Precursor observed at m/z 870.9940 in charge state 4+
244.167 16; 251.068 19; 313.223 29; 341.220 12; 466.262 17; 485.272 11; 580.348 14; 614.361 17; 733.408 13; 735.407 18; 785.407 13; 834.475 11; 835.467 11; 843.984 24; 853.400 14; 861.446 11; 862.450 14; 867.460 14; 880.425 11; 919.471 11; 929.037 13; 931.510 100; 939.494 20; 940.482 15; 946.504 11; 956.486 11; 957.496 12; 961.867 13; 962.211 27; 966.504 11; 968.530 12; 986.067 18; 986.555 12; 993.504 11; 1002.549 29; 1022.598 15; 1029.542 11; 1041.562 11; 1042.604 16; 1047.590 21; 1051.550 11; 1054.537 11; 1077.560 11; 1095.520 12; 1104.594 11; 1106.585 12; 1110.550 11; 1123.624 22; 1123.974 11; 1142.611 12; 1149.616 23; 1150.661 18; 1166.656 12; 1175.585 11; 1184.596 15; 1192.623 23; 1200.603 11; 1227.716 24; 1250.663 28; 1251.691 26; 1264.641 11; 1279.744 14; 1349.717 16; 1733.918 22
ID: IGGIGTVPVGRVETGILKPGMVVTFAPTGLSTEVK
P(correct): 90%
Modifications: none
Molecular formula: C157H266N40O46S
Calculated monoisotopic mass: 3479.9426 Da
Intensity explained: 36%
Bonds covered: 10 of 34
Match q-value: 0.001
Observed mass: 3479.947 Da
Order taken from the database: I1-I4, G5-V7, P8-E13, T14-K18, P19-V22, P27-T28, G29-K35
Assigned peaks: a4+ 313.223; b4+ 341.220; y9++ 466.262; b7-H2O+ 580.348; y7+ 733.408; y17++ 867.460; y9+ 931.510; y28+++ 961.867; y10+ 1002.549; y31+++ 1047.590; y22++ 1123.624; y11+ 1149.616; b24++ 1166.656; y12+ 1250.663; y13+ 1349.717; y17+ 1733.918

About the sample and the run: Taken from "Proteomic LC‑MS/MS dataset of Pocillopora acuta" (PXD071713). The material is from Pocillopora acuta. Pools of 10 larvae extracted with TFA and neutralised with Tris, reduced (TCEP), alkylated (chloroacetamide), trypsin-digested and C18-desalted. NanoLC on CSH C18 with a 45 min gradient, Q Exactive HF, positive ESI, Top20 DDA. The sample: material: whole larvae (pool of 10); time: planula larva. The peptides come from proteins digested with trypsin. Data were collected with HCD fragmentation on Q Exactive HF.